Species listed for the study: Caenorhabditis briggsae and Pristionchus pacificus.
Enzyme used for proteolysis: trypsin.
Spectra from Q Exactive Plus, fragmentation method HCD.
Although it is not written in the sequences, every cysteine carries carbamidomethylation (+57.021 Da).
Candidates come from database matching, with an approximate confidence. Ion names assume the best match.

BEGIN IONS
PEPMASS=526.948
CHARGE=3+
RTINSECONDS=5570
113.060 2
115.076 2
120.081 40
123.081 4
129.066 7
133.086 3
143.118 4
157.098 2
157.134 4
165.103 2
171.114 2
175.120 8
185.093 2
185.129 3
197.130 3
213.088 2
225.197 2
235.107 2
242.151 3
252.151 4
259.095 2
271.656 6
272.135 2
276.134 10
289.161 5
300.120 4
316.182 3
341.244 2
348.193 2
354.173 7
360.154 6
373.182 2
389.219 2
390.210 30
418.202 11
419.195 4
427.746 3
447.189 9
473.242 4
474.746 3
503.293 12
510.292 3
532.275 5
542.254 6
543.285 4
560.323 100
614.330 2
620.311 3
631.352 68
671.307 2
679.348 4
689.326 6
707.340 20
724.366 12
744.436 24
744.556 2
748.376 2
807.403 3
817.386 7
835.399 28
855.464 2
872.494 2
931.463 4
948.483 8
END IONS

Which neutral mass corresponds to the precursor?
Take the m/z, subtract 1.00728, multiply what remains by 3, and you get 1577.822 Da.

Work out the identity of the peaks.
y1 +R: 175.12
y2 +N: 289.16
y3 +T: 390.21
y4 +L: 503.29
y4++: 252.15
y6 +AG: 631.35
y6++: 316.18
y7 +L: 744.44
y8 +Q: 872.49
b2 +SP: 185.09
b3 +D: 300.12
b4 +F: 447.19
b6 +LF: 707.34
b7 +Q: 835.40
b8 +L: 948.48
y2-NH3: 272.14
y3-NH3: 373.18
y5-NH3: 543.29
y5-H2O++: 271.66
y6-NH3: 614.33
y8-NH3: 855.46
y8-H2O++: 427.75
b6-H2O: 689.33
b7-H2O: 817.39
b8-NH3: 931.46
a2: 157.10
a4: 419.20
a6: 679.35
a7: 807.40
int(AG): 129.07
int(GL-CO): 143.12
int(LA-CO): 157.13
int(GL): 171.11
int(LA): 185.13
int(PD): 213.09
int(QL): 242.15
int(FQ): 276.13
int(PDF): 360.15
int(LFQ): 389.22
int(PDFL): 473.24
int(PDFLF): 620.31
immonium F: 120.08

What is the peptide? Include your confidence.
1) SPDFLFQLAGLTNR, 0.99

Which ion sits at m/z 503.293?
m/z 503.293 is y4: the last 4 residues (LTNR), charge 1+.

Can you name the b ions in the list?
b2, b3, b4, b6, b7 and b8.

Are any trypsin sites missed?
The peptide contains none.